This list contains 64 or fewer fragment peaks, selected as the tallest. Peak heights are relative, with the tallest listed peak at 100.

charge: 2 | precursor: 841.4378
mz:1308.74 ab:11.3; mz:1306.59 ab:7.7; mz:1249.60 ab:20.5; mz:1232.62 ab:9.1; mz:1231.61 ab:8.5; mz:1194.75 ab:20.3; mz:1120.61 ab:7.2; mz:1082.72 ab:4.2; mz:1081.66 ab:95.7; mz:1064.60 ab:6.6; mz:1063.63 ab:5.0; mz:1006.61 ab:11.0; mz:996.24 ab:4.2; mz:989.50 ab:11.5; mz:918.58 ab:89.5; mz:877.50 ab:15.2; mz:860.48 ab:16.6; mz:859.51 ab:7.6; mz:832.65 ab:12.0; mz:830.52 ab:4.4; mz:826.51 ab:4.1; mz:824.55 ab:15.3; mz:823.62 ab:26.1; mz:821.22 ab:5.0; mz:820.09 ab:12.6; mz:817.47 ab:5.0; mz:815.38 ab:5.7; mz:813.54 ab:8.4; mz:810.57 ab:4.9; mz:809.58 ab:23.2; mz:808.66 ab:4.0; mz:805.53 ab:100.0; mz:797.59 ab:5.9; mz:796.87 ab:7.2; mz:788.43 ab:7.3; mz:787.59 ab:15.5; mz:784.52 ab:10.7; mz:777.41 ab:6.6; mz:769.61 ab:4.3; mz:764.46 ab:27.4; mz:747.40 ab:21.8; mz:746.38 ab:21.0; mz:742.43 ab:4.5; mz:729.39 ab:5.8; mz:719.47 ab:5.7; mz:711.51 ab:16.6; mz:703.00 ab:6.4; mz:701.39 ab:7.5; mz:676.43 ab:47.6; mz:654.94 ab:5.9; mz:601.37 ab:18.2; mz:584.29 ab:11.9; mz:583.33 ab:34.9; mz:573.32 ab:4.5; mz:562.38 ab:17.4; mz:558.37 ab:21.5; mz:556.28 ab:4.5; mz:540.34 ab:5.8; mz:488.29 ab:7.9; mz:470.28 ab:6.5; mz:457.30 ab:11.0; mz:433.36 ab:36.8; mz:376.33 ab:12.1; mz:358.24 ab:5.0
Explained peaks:
y(1)-H2O 358.24
y(1) 376.33
y(2) 433.36
b(4)-H2O 470.28
b(4) 488.29
y(3) 562.38
a(5) 573.32
b(5)-H2O 583.33
b(5) 601.37
y(9)²⁺ 654.94
y(4) 676.43
y(10)²⁺ 711.51
b(6)-H2O 746.38
b(6)-NH3 747.40
b(6) 764.46
y(5) 805.53
precursor-H2O²⁺ 832.65
b(7)-H2O 859.51
b(7)-NH3 860.48
b(7) 877.50
y(6) 918.58
b(8)-NH3 989.50
b(8) 1006.61
y(7)-H2O 1063.63
y(7)-NH3 1064.60
y(7) 1081.66
y(7) 13C 1082.72
b(9) 1120.61
y(8) 1194.75
b(10)-H2O 1231.61
b(10)-NH3 1232.62
b(10) 1249.60
b(11) 1306.59
y(9) 1308.74
Sequence: EMLNLYIENEGK[+229.1629] (0.99)
Elemental formula: C71[13C]4H121N16[15N]O24S | Calculated mass: 1680.8596 Da | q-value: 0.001 | Species: Homo sapiens | Measured neutral mass: 1680.861 Da

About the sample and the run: Sampled organism(s): Homo sapiens. Proteolysis: trypsin. Acquisition: CID on Orbitrap Fusion Lumos. Expect fragment mass errors of up to 0.5 m/z.